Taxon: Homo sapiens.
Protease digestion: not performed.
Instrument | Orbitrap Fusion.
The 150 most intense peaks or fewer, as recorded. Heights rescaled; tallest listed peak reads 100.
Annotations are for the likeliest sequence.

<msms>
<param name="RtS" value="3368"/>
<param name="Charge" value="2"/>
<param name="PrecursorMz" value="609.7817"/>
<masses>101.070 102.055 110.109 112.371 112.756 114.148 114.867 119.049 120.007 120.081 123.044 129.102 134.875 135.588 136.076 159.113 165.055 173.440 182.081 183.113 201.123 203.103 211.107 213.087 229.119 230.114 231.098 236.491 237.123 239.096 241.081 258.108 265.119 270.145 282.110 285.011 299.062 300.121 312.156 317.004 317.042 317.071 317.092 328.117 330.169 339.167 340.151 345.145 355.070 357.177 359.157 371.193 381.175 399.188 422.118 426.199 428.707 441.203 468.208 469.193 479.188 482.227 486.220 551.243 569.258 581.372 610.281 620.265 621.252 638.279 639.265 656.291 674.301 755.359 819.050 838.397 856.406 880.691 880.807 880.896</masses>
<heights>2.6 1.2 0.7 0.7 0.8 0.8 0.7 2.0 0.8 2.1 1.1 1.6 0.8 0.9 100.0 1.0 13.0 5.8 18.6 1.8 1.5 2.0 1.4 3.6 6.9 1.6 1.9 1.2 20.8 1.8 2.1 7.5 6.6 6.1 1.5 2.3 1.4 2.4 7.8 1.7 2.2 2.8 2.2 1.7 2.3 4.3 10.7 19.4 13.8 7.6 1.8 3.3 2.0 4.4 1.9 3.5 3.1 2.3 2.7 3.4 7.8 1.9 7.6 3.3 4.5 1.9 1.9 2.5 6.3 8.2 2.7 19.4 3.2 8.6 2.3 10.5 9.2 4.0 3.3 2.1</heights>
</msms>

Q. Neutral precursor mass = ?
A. First m/z − 1.00728, then × 2: 1217.549 Da.

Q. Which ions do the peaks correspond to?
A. 182.081 [y1 +Y], 345.145 [y2 +Y], 258.108 [b2 +QE], 357.177 [b3 +V], 486.220 [b4 +E], 674.301 [b6 +TS], 241.081 [b2-NH3], 339.167 [b3-H2O], 340.151 [b3-NH3], 468.208 [b4-H2O], 469.193 [b4-NH3], 569.258 [b5-H2O], 656.291 [b6-H2O], 755.359 [b7-H2O], 856.406 [b8-H2O], 101.070 [a1], 230.114 [a2], 183.113 [internal VT-H2O], 201.123 [internal VT], 203.103 [internal ET-CO], 211.107 [internal EV-H2O], 213.087 [internal ET-H2O], 229.119 [internal EV], 231.098 [internal ET], 237.123 [internal TY-CO], 265.119 [internal TY], 312.156 [internal VET-H2O], 330.169 [internal VET], 102.055 [imm. E], 136.076 [imm. Y]

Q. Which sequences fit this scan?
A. QEVETSVTYY
Match probability: 0.99

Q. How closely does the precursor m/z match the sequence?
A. Expected m/z 609.7799; deviation +3.0 ppm.